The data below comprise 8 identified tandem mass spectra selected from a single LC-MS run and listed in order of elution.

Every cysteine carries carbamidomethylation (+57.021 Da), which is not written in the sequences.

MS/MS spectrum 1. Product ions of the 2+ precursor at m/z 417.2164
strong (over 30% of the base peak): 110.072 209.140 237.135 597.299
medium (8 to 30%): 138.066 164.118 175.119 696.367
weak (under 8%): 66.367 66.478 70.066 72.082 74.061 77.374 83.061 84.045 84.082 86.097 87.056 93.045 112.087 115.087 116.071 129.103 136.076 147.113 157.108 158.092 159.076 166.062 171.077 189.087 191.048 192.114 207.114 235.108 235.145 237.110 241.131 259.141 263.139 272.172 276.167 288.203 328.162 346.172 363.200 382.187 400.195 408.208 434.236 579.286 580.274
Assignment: HVYASTR, high, 99%
Calculated monoisotopic mass: 832.4192 Da; Share of listed intensity explained: 86%
Identified fragments: {"72.082": "imm(V)", "74.061": "imm(T)", "110.072": "imm(H)", "112.087": "imm(R-NH3)", "136.076": "imm(Y)", "157.108": "y1-H2O", "158.092": "y1-NH3", "159.076": "int AS", "171.077": "int ST-H2O", "175.119": "y1", "189.087": "int ST", "207.114": "int YA-CO", "209.140": "a2", "235.108": "int YA", "235.145": "int VY-CO", "237.135": "b2", "259.141": "y2-NH3", "263.139": "int VY", "276.167": "y2", "346.172": "y3-NH3", "363.200": "y3", "382.187": "b3-H2O", "400.195": "b3", "408.208": "p-H2O^2", "434.236": "y4", "579.286": "y5-H2O", "580.274": "y5-NH3", "597.299": "y5", "696.367": "y6"}

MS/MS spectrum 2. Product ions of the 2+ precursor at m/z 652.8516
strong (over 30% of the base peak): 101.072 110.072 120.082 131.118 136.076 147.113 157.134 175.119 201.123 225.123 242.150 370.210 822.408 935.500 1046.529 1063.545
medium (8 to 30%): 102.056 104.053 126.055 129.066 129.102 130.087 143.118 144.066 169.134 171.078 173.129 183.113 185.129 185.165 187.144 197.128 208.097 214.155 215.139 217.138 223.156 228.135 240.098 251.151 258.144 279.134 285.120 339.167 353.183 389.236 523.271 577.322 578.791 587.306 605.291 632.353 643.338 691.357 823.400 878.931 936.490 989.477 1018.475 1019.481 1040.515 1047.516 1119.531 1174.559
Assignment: LQQLMNSTLEK, high, 99%
Calculated monoisotopic mass: 1303.6806 Da; Share of listed intensity explained: 43%
Identified fragments: {"101.072": "imm(Q)", "102.056": "imm(E)", "104.053": "imm(M)", "129.102": "y1-H2O", "130.087": "y1-NH3", "147.113": "y1", "214.155": "a2", "225.123": "b2-NH3", "242.150": "b2", "258.144": "y2-H2O", "353.183": "b3-NH3", "370.210": "b3", "389.236": "y3", "523.271": "y9-H2O^2", "577.322": "y5", "587.306": "y10-H2O^2", "691.357": "y6", "822.408": "y7", "935.500": "y8", "1046.529": "y9-NH3", "1063.545": "y9"}

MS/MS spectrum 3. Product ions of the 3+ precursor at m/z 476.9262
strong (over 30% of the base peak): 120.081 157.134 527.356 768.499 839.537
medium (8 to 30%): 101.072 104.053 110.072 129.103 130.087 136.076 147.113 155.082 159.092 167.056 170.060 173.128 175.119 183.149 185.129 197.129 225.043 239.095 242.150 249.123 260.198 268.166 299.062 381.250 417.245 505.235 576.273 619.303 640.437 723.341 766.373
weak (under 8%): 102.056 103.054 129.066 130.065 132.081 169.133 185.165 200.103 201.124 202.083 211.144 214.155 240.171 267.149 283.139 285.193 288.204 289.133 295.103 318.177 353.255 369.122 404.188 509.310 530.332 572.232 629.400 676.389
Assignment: NSDSSVPIVLVGNK, fairly high, 90%
Calculated monoisotopic mass: 1427.7620 Da; Share of listed intensity explained: 14%
Identified fragments: {"129.103": "y1-H2O", "130.087": "y1-NH3", "147.113": "y1", "202.083": "b2", "318.177": "y3", "417.245": "y4", "530.332": "y5", "572.232": "b6-H2O", "629.400": "y6", "839.537": "y8"}
Likely interfering peptide: IAGALPGIIK (2+), giving b2 185.129, b3 242.150, y2 260.198, y5 527.356, y6 640.437, y8 768.499

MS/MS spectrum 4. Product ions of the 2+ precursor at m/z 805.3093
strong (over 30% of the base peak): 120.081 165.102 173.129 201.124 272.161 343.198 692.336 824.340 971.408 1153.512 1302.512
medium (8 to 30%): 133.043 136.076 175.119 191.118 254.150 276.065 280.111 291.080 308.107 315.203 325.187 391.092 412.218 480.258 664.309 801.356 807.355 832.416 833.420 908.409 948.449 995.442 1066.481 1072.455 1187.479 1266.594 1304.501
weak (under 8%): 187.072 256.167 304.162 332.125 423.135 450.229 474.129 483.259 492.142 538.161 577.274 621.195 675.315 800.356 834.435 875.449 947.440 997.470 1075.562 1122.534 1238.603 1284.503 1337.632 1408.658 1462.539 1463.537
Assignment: FCDDTFCSCLER, high, 99%
Calculated monoisotopic mass: 1608.6007 Da; Share of listed intensity explained: 37%
Identified fragments: {"120.081": "imm(F)", "133.043": "imm(C(cam))", "175.119": "y1", "280.111": "a2", "304.162": "y2", "308.107": "b2", "391.092": "int CDD", "423.135": "b3", "492.142": "int CDDT", "538.161": "b4", "577.274": "y4", "621.195": "b5-H2O", "664.309": "y5", "824.340": "y6", "971.408": "y7", "1072.455": "y8", "1187.479": "y9", "1284.503": "y10-H2O", "1302.512": "y10", "1462.539": "y11", "1463.537": "y11 M+1"}
Likely interfering peptide: SIAAISASTDPDSFAR (2+), giving b2 201.124, b3 272.161, b4 343.198, y4 480.258, y6 692.336, y8 908.409, y9 995.442, y10 1066.481, y11 1153.512, y12 1266.594, y13 1337.632

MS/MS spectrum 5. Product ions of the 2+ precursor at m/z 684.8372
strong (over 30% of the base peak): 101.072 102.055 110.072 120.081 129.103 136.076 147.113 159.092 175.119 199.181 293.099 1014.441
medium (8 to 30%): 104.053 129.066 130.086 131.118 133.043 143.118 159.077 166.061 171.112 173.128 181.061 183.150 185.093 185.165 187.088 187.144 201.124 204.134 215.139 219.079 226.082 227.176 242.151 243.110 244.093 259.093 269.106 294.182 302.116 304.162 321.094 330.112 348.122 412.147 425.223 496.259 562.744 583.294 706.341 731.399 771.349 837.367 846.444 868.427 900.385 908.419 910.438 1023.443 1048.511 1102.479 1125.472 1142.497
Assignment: IIQNEGMSAMFK, high, 99%
Calculated monoisotopic mass: 1367.6577 Da; Share of listed intensity explained: 43%
Identified fragments: {"101.072": "imm(Q)", "102.055": "imm(E)", "104.053": "imm(M)", "120.081": "imm(F)", "129.103": "y1-H2O", "130.086": "y1-NH3", "147.113": "y1", "199.181": "a2", "227.176": "b2", "294.182": "y2", "425.223": "y3", "496.259": "y4", "562.744": "y10-H2O^2", "583.294": "y5", "771.349": "y7", "1014.441": "y9", "1125.472": "y10-NH3", "1142.497": "y10"}

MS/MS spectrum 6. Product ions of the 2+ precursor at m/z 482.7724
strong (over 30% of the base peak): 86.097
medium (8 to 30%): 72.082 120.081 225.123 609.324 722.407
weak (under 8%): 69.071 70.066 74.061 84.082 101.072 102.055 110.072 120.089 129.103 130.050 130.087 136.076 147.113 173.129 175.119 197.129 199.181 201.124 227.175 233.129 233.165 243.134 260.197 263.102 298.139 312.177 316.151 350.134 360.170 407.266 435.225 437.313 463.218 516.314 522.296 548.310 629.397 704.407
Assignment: [+42.0106]-SILSDFLK, high, 99%
Calculated monoisotopic mass: 963.5277 Da; Share of listed intensity explained: 80%
Identified fragments: {"84.082": "imm(K-NH3)", "86.097": "imm(L/I)", "102.055": "a1", "120.081": "imm(F)", "129.103": "y1-H2O", "130.050": "b1", "130.087": "y1-NH3", "147.113": "y1", "173.129": "int LS-CO", "199.181": "int IL-CO", "201.124": "int LS", "225.123": "b2-H2O", "227.175": "int IL", "243.134": "b2", "260.197": "y2", "263.102": "int DF", "298.139": "int LSD-H2O", "316.151": "int LSD", "350.134": "int SDF", "407.266": "y3", "463.218": "int LSDF", "522.296": "y4", "609.324": "y5", "704.407": "y6-H2O", "722.407": "y6"}

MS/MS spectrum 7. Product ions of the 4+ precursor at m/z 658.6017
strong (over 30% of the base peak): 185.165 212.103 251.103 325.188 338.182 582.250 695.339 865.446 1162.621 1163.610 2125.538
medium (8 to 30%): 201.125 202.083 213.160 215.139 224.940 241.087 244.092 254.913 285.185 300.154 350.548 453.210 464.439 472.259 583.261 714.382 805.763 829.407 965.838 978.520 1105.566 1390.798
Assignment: VLPNLFELDLSNNPSLGLLEDYR, fairly high, 90%
Calculated monoisotopic mass: 2630.3592 Da; Share of listed intensity explained: 61%
Identified fragments: {"185.165": "a2", "201.125": "int LS", "202.083": "int SN", "212.103": "int PN", "213.160": "b2", "325.188": "int LPN", "338.182": "y2", "453.210": "y3", "472.259": "int PNLF", "582.250": "y4", "695.339": "y5", "714.382": "int PNLFEL", "865.446": "y7", "978.520": "y8", "1162.621": "y10"}

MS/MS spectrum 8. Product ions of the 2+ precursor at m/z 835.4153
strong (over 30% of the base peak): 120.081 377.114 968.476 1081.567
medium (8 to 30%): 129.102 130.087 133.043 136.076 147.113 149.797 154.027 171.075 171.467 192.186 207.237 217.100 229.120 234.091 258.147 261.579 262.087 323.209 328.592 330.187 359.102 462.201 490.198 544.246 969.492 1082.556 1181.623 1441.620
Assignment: CTDLVISFIDMLDK, fairly high, 90%
Calculated monoisotopic mass: 1668.8103 Da; Share of listed intensity explained: 62%
Identified fragments: {"120.081": "imm(F)", "129.102": "y1-H2O", "130.087": "y1-NH3", "133.043": "a1", "147.113": "y1", "229.120": "int DL", "234.091": "a2", "262.087": "b2", "359.102": "b3-H2O", "377.114": "b3", "462.201": "a4", "490.198": "b4", "968.476": "y8", "1081.567": "y9"}

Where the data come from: The protease here was trypsin. Fragmented by HCD.